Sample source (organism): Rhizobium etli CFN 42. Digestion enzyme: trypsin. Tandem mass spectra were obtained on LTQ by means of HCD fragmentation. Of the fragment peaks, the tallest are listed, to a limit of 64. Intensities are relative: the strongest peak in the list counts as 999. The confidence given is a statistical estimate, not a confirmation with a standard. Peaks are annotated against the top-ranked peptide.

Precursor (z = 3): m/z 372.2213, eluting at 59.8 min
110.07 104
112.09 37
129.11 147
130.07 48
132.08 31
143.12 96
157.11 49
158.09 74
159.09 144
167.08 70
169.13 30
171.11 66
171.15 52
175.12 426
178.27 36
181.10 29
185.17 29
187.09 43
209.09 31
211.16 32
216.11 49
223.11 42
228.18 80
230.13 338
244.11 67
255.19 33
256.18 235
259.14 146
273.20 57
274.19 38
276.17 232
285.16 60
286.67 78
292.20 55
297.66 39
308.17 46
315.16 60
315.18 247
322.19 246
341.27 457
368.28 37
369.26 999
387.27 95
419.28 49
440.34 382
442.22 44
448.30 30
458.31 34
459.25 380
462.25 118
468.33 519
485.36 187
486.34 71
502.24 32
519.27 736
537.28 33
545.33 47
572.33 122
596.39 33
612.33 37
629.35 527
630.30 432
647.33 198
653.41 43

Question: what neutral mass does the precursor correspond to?
With 1.00728 as the proton mass, (m/z − 1.00728) × 3 = 1113.642 Da.

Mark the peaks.
y1 175.12
y2 276.17
y3 462.25
y4 519.27
y5 647.33
b2 256.18
b3 369.26
b4 468.33
b5 596.39
b6 653.41
y1-H2O 157.11
y1-NH3 158.09
y2-NH3 259.14
y3-NH3(2+) 223.11
y4-NH3 502.24
y5-NH3 630.30
y5-H2O(2+) 315.16
a2 228.18
a3 341.27
a4 440.34
GW-CO internal 216.11
GW internal 244.11
imm(R-NH3) 112.09
imm(W) 159.09

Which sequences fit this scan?
RVIVQGWTR 99%

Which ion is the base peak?
m/z 369.26 is labelled b3, which refers to the first 3 residues (RVI), charge 1+.

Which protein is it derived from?
Antifreeze protein (NXC12_CH03046, A0AAN1EKN5), residues 88 to 96; it is shared, with other genes numbering 1.